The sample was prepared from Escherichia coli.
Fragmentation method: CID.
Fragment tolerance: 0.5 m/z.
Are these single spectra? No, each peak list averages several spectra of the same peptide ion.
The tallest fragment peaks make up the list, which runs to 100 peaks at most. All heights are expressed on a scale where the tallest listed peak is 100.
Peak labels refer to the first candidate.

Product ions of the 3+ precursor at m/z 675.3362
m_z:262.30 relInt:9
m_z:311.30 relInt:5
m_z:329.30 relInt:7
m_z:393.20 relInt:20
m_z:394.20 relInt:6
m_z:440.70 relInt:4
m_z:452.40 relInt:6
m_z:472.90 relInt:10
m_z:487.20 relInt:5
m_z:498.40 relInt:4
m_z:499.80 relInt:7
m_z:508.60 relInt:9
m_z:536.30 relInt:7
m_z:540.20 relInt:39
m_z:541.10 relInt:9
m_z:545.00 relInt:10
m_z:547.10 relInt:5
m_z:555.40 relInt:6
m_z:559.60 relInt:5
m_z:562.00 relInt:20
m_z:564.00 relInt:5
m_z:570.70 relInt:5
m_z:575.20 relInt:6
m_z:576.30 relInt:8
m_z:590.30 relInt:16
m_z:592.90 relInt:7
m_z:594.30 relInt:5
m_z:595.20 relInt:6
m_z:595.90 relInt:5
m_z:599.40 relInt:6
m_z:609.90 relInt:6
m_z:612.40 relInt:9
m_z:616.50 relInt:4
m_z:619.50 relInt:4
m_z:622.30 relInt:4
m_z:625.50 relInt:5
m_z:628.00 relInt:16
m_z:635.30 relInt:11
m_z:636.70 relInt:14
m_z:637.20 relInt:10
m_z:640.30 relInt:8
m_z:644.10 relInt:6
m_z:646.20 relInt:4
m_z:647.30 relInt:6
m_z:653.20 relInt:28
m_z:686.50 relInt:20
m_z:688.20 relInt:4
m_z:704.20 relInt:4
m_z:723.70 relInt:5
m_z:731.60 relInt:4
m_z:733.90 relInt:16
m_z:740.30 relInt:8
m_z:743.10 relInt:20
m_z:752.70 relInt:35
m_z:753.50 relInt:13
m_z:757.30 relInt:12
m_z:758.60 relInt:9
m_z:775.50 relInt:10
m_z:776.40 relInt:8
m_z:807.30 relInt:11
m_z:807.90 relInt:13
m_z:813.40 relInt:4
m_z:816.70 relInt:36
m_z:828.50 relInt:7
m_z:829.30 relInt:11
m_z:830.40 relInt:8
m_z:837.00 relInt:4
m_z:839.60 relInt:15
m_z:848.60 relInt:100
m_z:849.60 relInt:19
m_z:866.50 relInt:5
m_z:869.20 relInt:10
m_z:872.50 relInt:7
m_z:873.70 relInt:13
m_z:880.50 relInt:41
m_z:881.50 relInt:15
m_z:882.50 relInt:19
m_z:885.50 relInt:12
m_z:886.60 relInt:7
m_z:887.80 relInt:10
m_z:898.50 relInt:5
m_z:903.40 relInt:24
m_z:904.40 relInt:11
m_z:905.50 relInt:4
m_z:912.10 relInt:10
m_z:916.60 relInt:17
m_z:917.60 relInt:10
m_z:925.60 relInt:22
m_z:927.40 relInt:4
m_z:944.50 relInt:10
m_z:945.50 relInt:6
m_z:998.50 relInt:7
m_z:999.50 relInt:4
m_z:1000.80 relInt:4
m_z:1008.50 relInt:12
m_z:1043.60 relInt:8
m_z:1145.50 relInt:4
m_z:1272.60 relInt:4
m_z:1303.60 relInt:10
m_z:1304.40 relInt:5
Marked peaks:
393.20	y3+ +MSR
540.20	y4+ +M(ox)
653.20	y5+ +L
880.50	y7+ +QV
440.70	y7++
1008.50	y8+ +Q
625.50	y10++ +QL
848.60	y14++
329.30	b3+ +QTV
555.40	b5+ +PE
612.40	b6+ +G
775.50	b7+ +Y
903.40	b8+ +Q
452.40	b8++
1272.60	b11+ +LQQ
636.70	b11++
686.50	b12++ +V
743.10	b13++ +L
816.70	b14++ +M(ox)
925.60	b16++ +MS
635.30	y5-H2O+
839.60	y14-H2O++
594.30	b6-H2O+
757.30	b7-H2O+
998.50	b9-H2O+
628.00	b11-H2O++
733.90	b13-H2O++
916.60	b16-H2O++
394.20	y3+ iso1
541.10	y4+ iso1
881.50	y7+ iso1
904.40	b8+ iso1
Matches: {"QTVPEGYQLQQVLM(ox)MSR": "98%"}
Modifications: oxidation on M14 | Formula: C86H142N24O28S2 | Cleavages seen: 12 of 16 | Source protein: Glucose-1-phosphatase (agp, P19926) | Organism: Escherichia coli | Order taken from the database: Q1-V3, P4-E5, M15-S16